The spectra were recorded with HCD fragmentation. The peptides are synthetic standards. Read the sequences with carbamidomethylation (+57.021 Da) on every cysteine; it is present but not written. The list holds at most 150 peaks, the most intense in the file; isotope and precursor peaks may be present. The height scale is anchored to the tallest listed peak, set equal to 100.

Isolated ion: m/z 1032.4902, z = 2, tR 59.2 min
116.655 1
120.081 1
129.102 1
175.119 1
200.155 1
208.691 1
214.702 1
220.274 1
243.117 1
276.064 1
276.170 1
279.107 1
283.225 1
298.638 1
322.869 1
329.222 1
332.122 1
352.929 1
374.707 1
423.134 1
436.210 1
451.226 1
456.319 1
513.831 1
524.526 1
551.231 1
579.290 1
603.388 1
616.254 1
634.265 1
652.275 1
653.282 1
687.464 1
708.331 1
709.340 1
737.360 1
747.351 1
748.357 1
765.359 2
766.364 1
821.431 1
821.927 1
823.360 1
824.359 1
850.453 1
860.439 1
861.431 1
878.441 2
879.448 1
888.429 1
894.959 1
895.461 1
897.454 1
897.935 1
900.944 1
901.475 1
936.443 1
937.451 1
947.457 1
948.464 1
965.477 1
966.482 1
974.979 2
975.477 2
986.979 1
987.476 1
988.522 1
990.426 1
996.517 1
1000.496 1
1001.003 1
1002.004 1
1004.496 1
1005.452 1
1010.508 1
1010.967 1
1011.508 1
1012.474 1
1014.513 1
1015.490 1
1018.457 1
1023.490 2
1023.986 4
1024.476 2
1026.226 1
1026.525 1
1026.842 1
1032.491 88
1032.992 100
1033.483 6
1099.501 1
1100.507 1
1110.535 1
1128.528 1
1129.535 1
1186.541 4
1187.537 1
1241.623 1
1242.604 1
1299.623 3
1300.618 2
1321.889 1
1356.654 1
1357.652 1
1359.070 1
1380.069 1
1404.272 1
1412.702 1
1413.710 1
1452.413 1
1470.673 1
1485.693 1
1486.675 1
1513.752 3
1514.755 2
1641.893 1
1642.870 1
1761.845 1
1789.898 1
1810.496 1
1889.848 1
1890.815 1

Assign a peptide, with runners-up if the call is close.
DCFKTIISYIDEQFER
Conf.: 99%
Next best: n/a

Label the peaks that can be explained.
175.119 (y1) | 451.226 (y3) | 579.290 (y4) | 708.331 (y5) | 823.360 (y6) | 936.443 (y7) | 1099.501 (y8) | 1186.541 (y9) | 1299.623 (y10) | 1412.702 (y11) | 1513.752 (y12) | 821.431 (y13(2+)) | 894.959 (y14(2+)) | 974.979 (y15(2+)) | 276.064 (b2) | 423.134 (b3) | 551.231 (b4) | 652.275 (b5) | 765.359 (b6) | 878.441 (b7) | 965.477 (b8) | 1128.528 (b9) | 1241.623 (b10) | 1356.654 (b11) | 1485.693 (b12) | 1889.848 (b15) | 634.265 (b5-H2O) | 747.351 (b6-H2O) | 860.439 (b7-H2O) | 947.457 (b8-H2O) | 1110.535 (b9-H2O) | 737.360 (a6) | 850.453 (a7) | 1023.490 (precursor-H2O(2+)) | 1023.986 (precursor-NH3(2+)) | 1032.491 (precursor(2+)) | 276.170 (FK internal) | 456.319 (KTII internal) | 120.081 (imm F) | 653.282 (b5 13C) | 709.340 (y5 13C) | 748.357 (b6-H2O 13C) | 766.364 (b6 13C) | 821.927 (y13(2+) 13C) | 824.359 (y6 13C) | 879.448 (b7 13C) | 895.461 (y14(2+) 13C) | 937.451 (y7 13C) | 948.464 (b8-H2O 13C) | 966.482 (b8 13C) | 975.477 (y15(2+) 13C) | 1032.992 (precursor(2+) 13C) | 1100.507 (y8 13C) | 1129.535 (b9 13C) | 1187.537 (y9 13C) | 1300.618 (y10 13C) | 1357.652 (b11 13C) | 1413.710 (y11 13C) | 1514.755 (y12 13C)